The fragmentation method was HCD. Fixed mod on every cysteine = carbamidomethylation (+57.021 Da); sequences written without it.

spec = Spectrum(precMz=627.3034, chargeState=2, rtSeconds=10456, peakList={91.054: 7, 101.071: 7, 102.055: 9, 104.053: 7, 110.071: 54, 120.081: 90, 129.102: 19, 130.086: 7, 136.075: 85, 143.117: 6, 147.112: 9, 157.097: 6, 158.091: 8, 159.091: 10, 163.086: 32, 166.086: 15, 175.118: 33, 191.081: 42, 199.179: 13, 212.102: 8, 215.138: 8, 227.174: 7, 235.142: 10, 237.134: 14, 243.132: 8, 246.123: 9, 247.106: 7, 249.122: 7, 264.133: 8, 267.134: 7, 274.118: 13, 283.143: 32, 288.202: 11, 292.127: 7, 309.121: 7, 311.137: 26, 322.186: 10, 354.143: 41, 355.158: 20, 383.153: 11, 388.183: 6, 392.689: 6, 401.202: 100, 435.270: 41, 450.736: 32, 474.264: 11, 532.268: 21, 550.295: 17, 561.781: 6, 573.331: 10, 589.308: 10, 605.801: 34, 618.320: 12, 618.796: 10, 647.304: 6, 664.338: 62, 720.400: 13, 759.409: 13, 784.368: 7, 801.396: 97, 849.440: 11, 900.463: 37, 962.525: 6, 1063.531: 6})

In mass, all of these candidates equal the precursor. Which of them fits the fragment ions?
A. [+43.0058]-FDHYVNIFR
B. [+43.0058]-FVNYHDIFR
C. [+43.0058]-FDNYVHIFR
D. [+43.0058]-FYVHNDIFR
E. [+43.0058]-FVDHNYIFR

D, namely [+43.0058]-FYVHNDIFR. b and y ions with a match: 6 for A, 7 for B, 6 for C, 13 for D and 7 for E.

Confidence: firm
Peak assignments: y1 175.118, y2 322.186, y3 435.270, y4 550.295, y5 664.338, y6 801.396, y6 2+ 401.202, y7 900.463, y7 2+ 450.736, y8 1063.531, y8 2+ 532.268, b1 191.081, b2 354.143, y1-NH3 158.091, y6-NH3 784.368, y6-NH3 2+ 392.689, a1 163.086, precursor-NH3 2+ 618.796, internal VH 237.134, imm(H) 110.071, imm(F) 120.081, imm(Y) 136.075